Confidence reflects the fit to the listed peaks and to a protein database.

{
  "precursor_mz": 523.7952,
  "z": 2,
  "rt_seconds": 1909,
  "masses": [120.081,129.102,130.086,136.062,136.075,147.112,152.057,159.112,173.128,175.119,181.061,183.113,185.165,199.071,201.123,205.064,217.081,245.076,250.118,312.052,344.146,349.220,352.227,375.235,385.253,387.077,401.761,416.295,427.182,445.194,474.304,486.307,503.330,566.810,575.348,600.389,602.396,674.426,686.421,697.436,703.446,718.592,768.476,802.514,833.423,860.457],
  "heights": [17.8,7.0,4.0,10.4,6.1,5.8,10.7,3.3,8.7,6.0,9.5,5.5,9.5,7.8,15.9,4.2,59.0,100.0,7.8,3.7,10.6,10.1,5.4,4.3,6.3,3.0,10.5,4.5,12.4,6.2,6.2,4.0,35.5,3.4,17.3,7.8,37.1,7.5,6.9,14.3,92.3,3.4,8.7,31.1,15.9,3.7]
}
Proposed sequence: DEVTVSLRK (prob. 99%)
Formula: C44H79N13O16
Theoretical neutral mass: 1045.5768 Da
Bond coverage: 6 of 8
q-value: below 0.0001
From protein: DNA-directed RNA polymerase subunit alpha (rpoA, Q1LI63)
Neutral mass: 1045.576 Da
Assignments: y1 = 147.11 | y3 = 416.30 | y4 = 503.33 | y5 = 602.40 | y6 = 703.45 | y6++ = 352.23 | y7 = 802.51 | y7++ = 401.76 | b2 = 245.08 | b3 = 344.15 | b4 = 445.19 | y1-H2O = 129.10 | y1-NH3 = 130.09 | y4-NH3 = 486.31 | y6-NH3 = 686.42 | b4-H2O = 427.18 | a2 = 217.08 | int. VT-CO = 173.13 | int. VT-H2O = 183.11 | int. VT = 201.12

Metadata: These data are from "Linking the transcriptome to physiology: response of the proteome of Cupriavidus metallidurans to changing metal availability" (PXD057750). The biological source of the sample is Cupriavidus metallidurans CH34. Enzyme used for proteolysis: trypsin. MS/MS on Orbitrap Exploris 480, fragmentation by HCD.